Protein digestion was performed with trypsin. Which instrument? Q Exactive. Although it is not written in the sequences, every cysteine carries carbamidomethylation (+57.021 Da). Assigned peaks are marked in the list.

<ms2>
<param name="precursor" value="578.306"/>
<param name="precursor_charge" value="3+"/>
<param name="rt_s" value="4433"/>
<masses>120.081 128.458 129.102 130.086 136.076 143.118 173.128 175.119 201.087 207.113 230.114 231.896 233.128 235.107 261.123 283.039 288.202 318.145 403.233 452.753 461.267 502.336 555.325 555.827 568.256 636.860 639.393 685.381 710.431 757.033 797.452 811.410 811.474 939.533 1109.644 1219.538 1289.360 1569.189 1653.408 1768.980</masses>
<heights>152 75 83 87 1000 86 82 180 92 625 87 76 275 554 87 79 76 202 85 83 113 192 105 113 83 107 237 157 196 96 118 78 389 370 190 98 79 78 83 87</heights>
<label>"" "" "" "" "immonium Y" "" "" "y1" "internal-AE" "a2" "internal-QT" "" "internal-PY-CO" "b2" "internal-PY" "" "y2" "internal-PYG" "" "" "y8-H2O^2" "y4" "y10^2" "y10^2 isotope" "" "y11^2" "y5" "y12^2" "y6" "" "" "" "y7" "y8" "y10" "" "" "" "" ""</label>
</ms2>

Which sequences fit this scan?
YAEPYGIQTAHTLIR (confidence 99%)